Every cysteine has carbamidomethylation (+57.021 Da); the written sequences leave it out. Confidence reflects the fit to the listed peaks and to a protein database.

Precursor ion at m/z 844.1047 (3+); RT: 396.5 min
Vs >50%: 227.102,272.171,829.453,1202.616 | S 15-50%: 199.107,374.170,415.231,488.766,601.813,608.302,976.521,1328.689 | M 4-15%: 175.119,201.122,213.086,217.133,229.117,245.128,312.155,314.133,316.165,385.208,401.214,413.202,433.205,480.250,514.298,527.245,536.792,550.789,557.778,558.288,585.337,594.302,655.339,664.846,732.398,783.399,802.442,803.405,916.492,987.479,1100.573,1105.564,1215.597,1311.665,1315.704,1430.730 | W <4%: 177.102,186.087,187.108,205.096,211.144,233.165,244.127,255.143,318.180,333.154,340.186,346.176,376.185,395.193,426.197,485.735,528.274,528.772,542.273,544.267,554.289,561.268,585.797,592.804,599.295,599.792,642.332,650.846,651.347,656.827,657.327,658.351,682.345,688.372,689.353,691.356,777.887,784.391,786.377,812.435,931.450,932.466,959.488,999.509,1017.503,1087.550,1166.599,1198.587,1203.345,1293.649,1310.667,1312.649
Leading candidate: TPDVNKQGFIDLPEFPFALEPR
Probability: 99%
Precursor mass error: +0.7 ppm
Share of listed intensity explained: 89%
Bond coverage: 19 of 21
Protein: Hcy-binding domain-containing protein (TRIADDRAFT_63716, B3RR62)
Position in protein: 293-314
Neutral mass: 2529.292 Da
Order not fixed by the main ion series: T1-P2, G8-F9
Marked peaks:
175.119 → y1
272.171 → y2
401.214 → y3
514.298 → y4
585.337 → y5
732.398 → y6
829.453 → y7
415.231 → y7(2+)
976.521 → y8
488.766 → y8(2+)
1105.564 → y9
1202.616 → y10
601.813 → y10(2+)
1315.704 → y11
658.351 → y11(2+)
1430.730 → y12
1166.599 → y20(2+)
199.107 → b2
314.133 → b3
413.202 → b4
527.245 → b5
655.339 → b6
783.399 → b7
987.479 → b9
1100.573 → b10
550.789 → b10(2+)
1215.597 → b11
608.302 → b11(2+)
1328.689 → b12
664.846 → b12(2+)
777.887 → b14(2+)
255.143 → y2-NH3
812.435 → y7-NH3
959.488 → y8-NH3
480.250 → y8-NH3(2+)
1087.550 → y9-H2O
592.804 → y10-H2O(2+)
395.193 → b4-H2O
485.735 → b9-NH3(2+)
542.273 → b10-NH3(2+)
599.295 → b11-H2O(2+)
599.792 → b11-NH3(2+)
1310.667 → b12-H2O
1311.665 → b12-NH3
385.208 → a4
177.102 → int(GF-CO)
186.087 → int(QG)
201.122 → int(ID-CO)
205.096 → int(GF)
211.144 → int(LP)
213.086 → int(PD)
217.133 → int(FP-CO)
227.102 → int(PE)
229.117 → int(ID)
245.128 → int(FP)
312.155 → int(PDV)
316.165 → int(PFA)
318.180 → int(GFI)
333.154 → int(QGF)
340.186 → int(LPE)
374.170 → int(PEF)
376.185 → int(FID)
426.197 → int(PDVN)
433.205 → int(GFID)
554.289 → int(PDVNK)
558.288 → int(PFALE)
682.345 → int(PDVNKQ)

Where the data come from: The sample derives from Trichoplax sp. H2. Recorded for this sample: material: whole animals. Proteins were proteolysed with trypsin. Precursors were fragmented using HCD; instrument: Q Exactive.